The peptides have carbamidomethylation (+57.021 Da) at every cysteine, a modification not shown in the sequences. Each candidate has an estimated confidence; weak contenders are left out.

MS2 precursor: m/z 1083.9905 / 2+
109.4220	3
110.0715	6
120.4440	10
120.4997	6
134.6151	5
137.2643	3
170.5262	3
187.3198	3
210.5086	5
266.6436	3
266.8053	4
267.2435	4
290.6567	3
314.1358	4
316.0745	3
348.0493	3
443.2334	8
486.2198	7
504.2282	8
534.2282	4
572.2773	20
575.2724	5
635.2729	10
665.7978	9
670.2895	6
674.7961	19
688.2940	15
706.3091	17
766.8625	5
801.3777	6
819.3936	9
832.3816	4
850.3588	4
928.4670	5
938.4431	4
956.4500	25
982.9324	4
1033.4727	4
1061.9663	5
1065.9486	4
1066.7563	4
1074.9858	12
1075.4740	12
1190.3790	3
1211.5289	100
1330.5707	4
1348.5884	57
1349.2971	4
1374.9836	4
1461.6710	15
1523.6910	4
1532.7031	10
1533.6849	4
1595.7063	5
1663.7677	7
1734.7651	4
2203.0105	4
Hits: {"TTETAMAIHPTYYDENGPR": "99%"}
Modified residues: none
Explained intensity: 79%
Bond coverage: 11 of 18
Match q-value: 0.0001
Precursor neutral mass: 2165.966 Da
Order not fixed by the main ion series: E3-T4, P10-Y12, Y13-D14, N16-R19
Fragment assignments: immonium H at 110.0715; b3-H2O+ at 314.1358; y4+ at 443.2334; b5-H2O+ at 486.2198; b5+ at 504.2282; y5+ at 572.2773; b6+ at 635.2729; y11-H2O++ at 665.7978; y6-NH3+ at 670.2895; y11++ at 674.7961; b7-H2O+ at 688.2940; b7+ at 706.3091; y13++ at 766.8625; b8-H2O+ at 801.3777; b8+ at 819.3936; y14++ at 832.3816; y7+ at 850.3588; b9-H2O+ at 938.4431; b9+ at 956.4500; y17++ at 982.9324; y18++ at 1033.4727; precursor-H2O++ at 1074.9858; precursor-NH3++ at 1075.4740; y10+ at 1211.5289; y11-H2O+ at 1330.5707; y11+ at 1348.5884; y12+ at 1461.6710; y13+ at 1532.7031; b14+ at 1595.7063; y14+ at 1663.7677; y15+ at 1734.7651

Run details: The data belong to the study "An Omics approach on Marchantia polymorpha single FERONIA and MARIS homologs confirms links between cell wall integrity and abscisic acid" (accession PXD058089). Organism: Marchantia polymorpha. Experimental condition: run type: fraction series; material: thallus with rhizoids; pooled conditions: Tak-1, Tak-2, Mpfer-1, Mpmri-1; extract: strong cation exchange fractionation; fraction: SCX fraction 7. Protease: trypsin. Acquired on Q Exactive Plus with HCD.